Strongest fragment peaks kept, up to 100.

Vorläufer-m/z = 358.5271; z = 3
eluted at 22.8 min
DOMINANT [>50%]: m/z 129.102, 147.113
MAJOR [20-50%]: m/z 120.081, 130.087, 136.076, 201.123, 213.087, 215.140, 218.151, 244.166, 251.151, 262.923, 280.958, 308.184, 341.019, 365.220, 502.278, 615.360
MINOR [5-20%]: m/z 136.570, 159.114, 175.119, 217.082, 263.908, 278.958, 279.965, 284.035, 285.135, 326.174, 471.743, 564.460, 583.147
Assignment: LETDIHFAK
Posterior probability: 0.99
Theoretical neutral mass: 1072.5553 Da
Matched intensity: 64%
Cleavages seen: 5 of 8
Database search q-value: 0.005
Order not shown by the fragments: L1-D4
Fragment assignments: 120.081 imm F, 129.102 y1-18, 130.087 y1-17, 147.113 y1, 201.123 y2-17, 215.140 a2, 217.082 internal TD, 218.151 y2, 251.151 internal IH, 285.135 internal HF, 308.184 y5(2+), 326.174 b3-18, 365.220 y3, 471.743 y8-18(2+), 502.278 y4, 615.360 y5

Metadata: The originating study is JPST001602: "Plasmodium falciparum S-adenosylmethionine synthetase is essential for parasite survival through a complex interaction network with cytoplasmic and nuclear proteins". Sample conditions: organism: Plasmodium falciparum; strain: NF54; extract: streptavidin pull-down of biotinylated proteins; method: nanoLC-MS/MS Orbitrap Exploris 480 DDA positive mode. Peptides were produced with trypsin as the protease. Method used for fragmentation: HCD.